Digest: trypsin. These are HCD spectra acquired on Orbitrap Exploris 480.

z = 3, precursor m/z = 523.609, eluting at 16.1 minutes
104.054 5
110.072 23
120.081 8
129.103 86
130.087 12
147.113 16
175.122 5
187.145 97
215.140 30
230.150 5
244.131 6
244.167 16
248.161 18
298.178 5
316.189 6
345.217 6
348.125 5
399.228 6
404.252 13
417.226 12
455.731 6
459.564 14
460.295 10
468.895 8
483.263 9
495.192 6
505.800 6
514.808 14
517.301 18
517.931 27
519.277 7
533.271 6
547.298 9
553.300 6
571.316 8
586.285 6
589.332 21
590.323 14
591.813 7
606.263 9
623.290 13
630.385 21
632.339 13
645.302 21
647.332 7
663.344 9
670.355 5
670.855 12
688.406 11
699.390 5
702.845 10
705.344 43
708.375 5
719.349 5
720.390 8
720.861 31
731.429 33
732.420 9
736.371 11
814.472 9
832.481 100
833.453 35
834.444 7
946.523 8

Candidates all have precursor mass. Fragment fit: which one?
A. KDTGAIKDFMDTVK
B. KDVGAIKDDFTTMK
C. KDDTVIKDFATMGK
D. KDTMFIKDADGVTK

D fits best.

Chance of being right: 99%
Peaks accounted for: 129.10 -> y1-H2O; 705.34 -> y7; 720.86 -> y13^2; 517.93 -> prec-NH3^3; 248.16 -> y2; 147.11 -> y1; 590.32 -> y6; 623.29 -> b5; 404.25 -> y4; 130.09 -> y1-NH3; 417.23 -> y8^2; 736.37 -> b6; 702.85 -> b13-H2O^2; 606.26 -> b5-NH3; 547.30 -> y10^2; 663.34 -> y12^2; 120.08 -> immonium F; 946.52 -> y9; 519.28 -> y5; 244.13 -> b2; 495.19 -> int. DTMF; 348.13 -> int. DTM; 230.15 -> y2-H2O; 719.35 -> b6-NH3; 708.38 -> a6; 104.05 -> immonium M
Further peaks fit a co-eluting peptide: TLTTITATPK, 2+, precursor 523.81. Ions: 215.14 -> b2; 244.17 -> y2; 316.19 -> b3; 345.22 -> y3; 517.30 -> y5; 630.39 -> y6; 731.43 -> y7; 832.48 -> y8